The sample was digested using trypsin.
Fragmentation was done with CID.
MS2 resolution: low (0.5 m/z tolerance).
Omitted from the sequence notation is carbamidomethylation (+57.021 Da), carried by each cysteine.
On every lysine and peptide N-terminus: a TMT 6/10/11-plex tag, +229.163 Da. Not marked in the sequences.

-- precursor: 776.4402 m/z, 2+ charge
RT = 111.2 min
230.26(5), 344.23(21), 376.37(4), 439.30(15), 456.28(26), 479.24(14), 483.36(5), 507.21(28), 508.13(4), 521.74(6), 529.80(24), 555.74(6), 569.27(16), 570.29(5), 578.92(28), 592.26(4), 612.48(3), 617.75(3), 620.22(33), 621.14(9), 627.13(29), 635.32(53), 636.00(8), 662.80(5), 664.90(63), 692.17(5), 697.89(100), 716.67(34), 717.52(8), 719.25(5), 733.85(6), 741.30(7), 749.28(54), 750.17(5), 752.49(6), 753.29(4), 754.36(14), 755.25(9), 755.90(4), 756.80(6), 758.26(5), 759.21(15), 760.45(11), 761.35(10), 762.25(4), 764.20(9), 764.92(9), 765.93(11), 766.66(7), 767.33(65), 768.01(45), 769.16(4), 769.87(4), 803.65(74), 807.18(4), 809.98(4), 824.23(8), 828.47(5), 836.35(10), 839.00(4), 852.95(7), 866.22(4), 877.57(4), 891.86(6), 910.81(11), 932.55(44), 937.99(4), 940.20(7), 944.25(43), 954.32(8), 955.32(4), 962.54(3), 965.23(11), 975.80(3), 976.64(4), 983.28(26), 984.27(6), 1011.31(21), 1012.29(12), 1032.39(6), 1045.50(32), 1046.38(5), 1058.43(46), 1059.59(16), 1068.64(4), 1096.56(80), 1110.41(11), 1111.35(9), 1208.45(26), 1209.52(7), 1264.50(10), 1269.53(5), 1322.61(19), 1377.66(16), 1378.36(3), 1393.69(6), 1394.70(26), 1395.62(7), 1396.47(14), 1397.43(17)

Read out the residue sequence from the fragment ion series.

The precursor's neutral mass is 1550.866 Da, given m/z 776.4402 and charge 2+.

Reading from the C-terminal end, the y series starts at water plus a proton (19.018):
y 456.28: +437.26 = a stretch that the mass alone does not identify
y 569.27: +112.99 = L/I
y 716.67: +147.40 = F
y 803.65: +86.98 = S
y 932.55: +128.90 = E
y 1045.50: +112.95 = L/I
y 1208.45: +162.95 = Y
Mass difference, last y ion to MH+: 343.42 = N with the terminal +229.16

The b series goes from the N-terminus, and its starting value is a proton (1.007):
b1 344.23: +343.22 = N with the terminal +229.16
b2 507.21: +162.98 = Y
b3 620.22: +113.01 = L/I
b4 749.28: +129.06 = E
b5 836.35: +87.07 = S
b6 983.28: +146.93 = F
b7 1096.56: +113.28 = L/I
b9 1264.50: +167.94 = possibly A + P (order not shown)
b10 1377.66: +113.16 = L/I
Remainder from the last b ion to MH+ minus water: 156.20 = R

Result: NYLESFL<gap 167.94>LR, incomplete where a mass is shown. Each L may be isoleucine.

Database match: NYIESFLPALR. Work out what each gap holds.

Gap 167.94 -> PA (168.090)
Whole peptide: calculated 1550.866 Da, measured 1550.866.

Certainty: high
Peak identities: 344.23 b1, 439.30 y4-NH3, 456.28 y4, 479.24 a2, 507.21 b2, 508.13 b2 13C, 569.27 y5, 570.29 y5 13C, 592.26 a3, 620.22 b3, 621.14 b3 13C, 716.67 y6, 717.52 y6 13C, 749.28 b4, 750.17 b4 13C, 767.33 precursor-H2O 2+, 803.65 y7, 836.35 b5, 932.55 y8, 983.28 b6, 984.27 b6 13C, 1045.50 y9, 1046.38 y9 13C, 1068.64 a7, 1096.56 b7, 1208.45 y10, 1209.52 y10 13C, 1264.50 b9, 1377.66 b10